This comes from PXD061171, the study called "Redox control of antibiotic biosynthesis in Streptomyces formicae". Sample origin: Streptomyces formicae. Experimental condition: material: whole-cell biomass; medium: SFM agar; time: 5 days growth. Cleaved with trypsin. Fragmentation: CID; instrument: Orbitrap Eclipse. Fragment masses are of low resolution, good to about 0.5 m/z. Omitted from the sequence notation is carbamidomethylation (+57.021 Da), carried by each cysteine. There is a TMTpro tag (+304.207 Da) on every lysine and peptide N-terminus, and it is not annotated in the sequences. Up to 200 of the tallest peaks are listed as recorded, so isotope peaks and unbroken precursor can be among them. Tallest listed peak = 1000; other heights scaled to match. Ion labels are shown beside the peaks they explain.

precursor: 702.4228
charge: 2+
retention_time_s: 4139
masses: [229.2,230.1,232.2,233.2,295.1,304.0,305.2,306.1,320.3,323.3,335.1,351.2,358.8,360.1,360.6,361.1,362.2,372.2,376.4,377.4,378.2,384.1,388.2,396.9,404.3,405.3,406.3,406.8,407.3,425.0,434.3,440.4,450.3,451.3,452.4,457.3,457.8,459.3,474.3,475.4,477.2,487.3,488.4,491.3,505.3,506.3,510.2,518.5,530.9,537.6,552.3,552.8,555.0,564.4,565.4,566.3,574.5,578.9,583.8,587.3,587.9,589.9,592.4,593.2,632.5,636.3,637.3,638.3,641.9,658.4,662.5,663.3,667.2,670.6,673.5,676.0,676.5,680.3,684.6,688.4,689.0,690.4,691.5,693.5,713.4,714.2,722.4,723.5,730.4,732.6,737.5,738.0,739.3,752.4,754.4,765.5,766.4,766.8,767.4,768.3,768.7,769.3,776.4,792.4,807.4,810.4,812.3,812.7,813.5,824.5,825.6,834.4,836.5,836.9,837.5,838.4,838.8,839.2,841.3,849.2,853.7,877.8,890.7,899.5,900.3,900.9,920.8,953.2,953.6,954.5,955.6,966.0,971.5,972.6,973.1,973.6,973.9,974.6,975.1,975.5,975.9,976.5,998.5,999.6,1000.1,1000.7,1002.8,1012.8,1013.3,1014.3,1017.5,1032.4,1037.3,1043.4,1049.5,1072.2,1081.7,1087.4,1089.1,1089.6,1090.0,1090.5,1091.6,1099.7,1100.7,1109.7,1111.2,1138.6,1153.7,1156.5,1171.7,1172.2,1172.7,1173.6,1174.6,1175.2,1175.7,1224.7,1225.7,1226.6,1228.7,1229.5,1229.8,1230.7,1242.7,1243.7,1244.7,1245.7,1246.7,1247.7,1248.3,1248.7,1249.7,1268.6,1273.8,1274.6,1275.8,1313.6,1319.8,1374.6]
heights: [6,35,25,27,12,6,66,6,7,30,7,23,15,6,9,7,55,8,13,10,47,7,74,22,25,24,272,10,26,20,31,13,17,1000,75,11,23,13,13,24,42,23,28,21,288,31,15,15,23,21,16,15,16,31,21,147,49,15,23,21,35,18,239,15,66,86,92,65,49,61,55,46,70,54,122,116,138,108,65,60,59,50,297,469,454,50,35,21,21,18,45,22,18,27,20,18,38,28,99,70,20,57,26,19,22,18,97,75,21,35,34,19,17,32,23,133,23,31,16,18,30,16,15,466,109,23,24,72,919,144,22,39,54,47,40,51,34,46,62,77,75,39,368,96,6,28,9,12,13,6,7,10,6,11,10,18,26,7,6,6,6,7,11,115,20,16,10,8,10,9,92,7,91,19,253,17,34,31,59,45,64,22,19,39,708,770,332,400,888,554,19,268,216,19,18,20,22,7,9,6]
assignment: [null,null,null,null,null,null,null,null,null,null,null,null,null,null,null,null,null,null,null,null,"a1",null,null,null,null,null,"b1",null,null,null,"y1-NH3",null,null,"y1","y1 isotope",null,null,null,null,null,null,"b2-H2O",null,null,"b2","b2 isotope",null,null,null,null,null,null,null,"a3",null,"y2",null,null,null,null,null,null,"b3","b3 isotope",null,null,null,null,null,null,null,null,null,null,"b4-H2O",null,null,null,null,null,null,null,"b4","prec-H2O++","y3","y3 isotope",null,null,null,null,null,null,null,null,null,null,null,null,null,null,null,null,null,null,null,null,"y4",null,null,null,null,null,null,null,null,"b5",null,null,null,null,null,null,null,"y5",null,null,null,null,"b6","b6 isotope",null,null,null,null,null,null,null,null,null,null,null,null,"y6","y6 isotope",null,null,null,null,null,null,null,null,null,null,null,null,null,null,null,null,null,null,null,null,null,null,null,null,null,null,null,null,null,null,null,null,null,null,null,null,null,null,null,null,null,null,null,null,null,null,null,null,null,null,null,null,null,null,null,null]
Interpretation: TVSVFDK [high, 99%]
Modifications: only the fixed ones
Monoisotopic mass: 1402.8317 Da
Explained intensity: 38%
Backbone bonds with an ion: 6 of 6
Organism: Streptomyces formicae
Neutral mass: 1402.831 Da
Stretches of unproven order: none